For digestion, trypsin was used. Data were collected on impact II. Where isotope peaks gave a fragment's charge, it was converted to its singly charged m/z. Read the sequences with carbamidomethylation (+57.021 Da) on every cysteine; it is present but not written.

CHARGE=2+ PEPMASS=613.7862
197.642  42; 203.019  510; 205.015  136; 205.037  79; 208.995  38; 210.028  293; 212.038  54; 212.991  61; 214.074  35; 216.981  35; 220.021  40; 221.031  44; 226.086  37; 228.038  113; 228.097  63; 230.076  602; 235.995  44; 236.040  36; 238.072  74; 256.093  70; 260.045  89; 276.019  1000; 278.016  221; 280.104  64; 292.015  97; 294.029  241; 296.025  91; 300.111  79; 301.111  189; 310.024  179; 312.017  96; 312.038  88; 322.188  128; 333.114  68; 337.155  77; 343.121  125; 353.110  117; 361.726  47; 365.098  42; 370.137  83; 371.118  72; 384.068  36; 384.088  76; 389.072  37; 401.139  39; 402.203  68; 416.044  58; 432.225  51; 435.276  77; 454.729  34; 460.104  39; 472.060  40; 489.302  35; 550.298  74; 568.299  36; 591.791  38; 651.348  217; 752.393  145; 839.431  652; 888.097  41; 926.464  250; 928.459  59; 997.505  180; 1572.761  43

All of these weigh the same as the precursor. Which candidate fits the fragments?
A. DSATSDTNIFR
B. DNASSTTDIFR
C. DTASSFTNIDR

B: DNASSTTDIFR. b and y ions matched in the spectrum: 2 for A, 10 for B and 0 for C.

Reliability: 0.99
Ions assigned:
322.188: y2
435.276: y3
550.298: y4
651.348: y5
752.393: y6
839.431: y7
926.464: y8
997.505: y9
230.076: b2
301.111: b3
454.729: y8-H2O(2+)
370.137: b4-H2O
371.118: b4-NH3